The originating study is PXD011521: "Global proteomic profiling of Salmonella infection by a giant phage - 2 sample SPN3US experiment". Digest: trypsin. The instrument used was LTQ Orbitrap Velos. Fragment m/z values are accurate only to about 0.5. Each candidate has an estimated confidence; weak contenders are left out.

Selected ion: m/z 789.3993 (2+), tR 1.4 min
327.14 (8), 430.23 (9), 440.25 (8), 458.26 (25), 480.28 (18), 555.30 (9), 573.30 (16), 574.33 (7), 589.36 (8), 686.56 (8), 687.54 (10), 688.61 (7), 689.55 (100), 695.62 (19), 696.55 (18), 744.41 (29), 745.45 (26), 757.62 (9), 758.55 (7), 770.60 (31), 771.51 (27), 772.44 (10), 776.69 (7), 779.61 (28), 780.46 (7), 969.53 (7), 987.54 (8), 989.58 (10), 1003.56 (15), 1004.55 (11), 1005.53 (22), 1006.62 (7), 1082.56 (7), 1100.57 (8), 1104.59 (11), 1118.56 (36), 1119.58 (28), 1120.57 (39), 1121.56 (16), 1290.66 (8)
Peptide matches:
1. DATGIDP(+15.99)VSLIAFDK (very weak, 30%)
Matched peaks:
| m/z | ion |
|---|---|
| 1120.57 | y10 |
| 458.26 | b5 |
| 1005.53 | y9 |
| 480.28 | y4 |
| 573.30 | b6 |
| 1121.56 | y10 M+1 |
| 687.54 | y13-18^2 |
| 430.23 | a5 |
| 555.30 | b6-18 |
| 327.14 | b4-18 |
| 1290.66 | y12 |
| 440.25 | b5-18 |
| 987.54 | y9-18 |
| 1006.62 | y9 M+1 |
| 574.33 | b6 M+1 |